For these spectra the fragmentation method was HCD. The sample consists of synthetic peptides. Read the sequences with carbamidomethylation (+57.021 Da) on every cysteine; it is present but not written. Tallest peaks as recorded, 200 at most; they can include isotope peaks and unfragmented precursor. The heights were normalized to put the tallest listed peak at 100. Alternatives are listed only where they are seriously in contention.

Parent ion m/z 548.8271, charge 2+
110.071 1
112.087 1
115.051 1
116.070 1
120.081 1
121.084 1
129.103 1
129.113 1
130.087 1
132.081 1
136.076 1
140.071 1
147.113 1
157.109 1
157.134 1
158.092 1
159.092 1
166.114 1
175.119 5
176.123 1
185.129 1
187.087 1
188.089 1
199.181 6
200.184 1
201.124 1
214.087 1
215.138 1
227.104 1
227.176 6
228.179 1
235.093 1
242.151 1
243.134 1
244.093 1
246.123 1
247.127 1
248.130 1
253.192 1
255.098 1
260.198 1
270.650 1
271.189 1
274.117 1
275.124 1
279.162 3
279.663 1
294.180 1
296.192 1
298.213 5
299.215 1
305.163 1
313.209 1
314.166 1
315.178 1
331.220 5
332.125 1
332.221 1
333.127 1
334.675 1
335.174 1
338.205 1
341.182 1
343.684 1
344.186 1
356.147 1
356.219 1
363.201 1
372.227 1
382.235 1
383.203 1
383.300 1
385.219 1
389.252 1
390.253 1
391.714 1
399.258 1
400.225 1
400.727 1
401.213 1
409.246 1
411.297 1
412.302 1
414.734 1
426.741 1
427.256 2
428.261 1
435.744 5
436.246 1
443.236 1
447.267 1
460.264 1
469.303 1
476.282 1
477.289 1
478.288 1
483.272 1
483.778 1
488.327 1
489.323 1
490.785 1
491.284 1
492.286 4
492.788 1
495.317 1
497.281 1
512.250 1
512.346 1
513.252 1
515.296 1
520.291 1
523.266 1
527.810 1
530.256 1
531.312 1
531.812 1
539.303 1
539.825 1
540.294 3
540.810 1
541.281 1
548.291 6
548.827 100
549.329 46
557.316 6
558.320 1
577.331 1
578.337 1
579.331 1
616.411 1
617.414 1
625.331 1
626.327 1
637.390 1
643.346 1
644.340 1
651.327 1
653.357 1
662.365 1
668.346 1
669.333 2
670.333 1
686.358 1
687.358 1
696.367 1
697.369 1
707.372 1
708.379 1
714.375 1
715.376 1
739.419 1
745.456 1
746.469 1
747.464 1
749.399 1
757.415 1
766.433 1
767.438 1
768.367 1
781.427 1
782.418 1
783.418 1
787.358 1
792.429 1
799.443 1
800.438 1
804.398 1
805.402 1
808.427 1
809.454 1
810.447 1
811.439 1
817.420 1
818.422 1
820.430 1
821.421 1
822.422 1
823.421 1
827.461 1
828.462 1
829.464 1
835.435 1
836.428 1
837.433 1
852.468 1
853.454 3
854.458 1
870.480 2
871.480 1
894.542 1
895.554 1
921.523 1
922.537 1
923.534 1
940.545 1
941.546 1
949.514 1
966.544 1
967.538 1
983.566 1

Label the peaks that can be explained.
{"175.119": "y1 +R", "331.220": "y2 +R", "460.264": "y3 +E", "557.316": "y4 +P", "279.162": "y4++", "686.358": "y5 +E", "343.684": "y5++", "799.443": "y6 +L", "400.225": "y6++", "870.480": "y7 +A", "435.744": "y7++", "983.566": "y8 +L", "492.286": "y8++", "227.176": "b2 +LL", "298.213": "b3 +A", "411.297": "b4 +L", "637.390": "b6 +EP", "766.433": "b7 +E", "922.537": "b8 +R", "157.109": "y1-H2O", "158.092": "y1-NH3", "313.209": "y2-H2O", "443.236": "y3-NH3", "539.303": "y4-H2O", "540.294": "y4-NH3", "270.650": "y4-NH3++", "668.346": "y5-H2O", "669.333": "y5-NH3", "334.675": "y5-H2O++", "781.427": "y6-H2O", "782.418": "y6-NH3", "391.714": "y6-NH3++", "852.468": "y7-H2O", "853.454": "y7-NH3", "426.741": "y7-H2O++", "966.544": "y8-NH3", "199.181": "a2", "383.300": "a4", "894.542": "a8", "539.825": "prec-H2O++", "548.827": "prec++", "157.134": "int(LA-CO)", "185.129": "int(LA)", "215.138": "int(LE-CO)", "227.104": "int(EP)", "243.134": "int(LE)", "356.147": "int(EPE)", "383.203": "int(PER)", "427.256": "int(LALE)", "512.250": "int(EPER)", "112.087": "immonium R-NH3", "129.113": "immonium R", "176.123": "y1 isotope", "200.184": "a2 isotope", "228.179": "b2 isotope", "279.663": "y4++ isotope", "299.215": "b3 isotope", "332.221": "y2 isotope", "335.174": "y5-H2O++ isotope", "344.186": "y5++ isotope", "400.727": "y6++ isotope", "412.302": "b4 isotope", "428.261": "int(LALE) isotope", "436.246": "y7++ isotope", "492.788": "y8++ isotope", "513.252": "int(EPER) isotope", "549.329": "prec++ isotope", "558.320": "y4 isotope", "670.333": "y5-NH3 isotope", "687.358": "y5 isotope", "767.438": "b7 isotope", "783.418": "y6-NH3 isotope", "854.458": "y7-NH3 isotope", "871.480": "y7 isotope", "923.534": "b8 isotope"}

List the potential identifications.
LLALEPERR
Estimated probability: 99%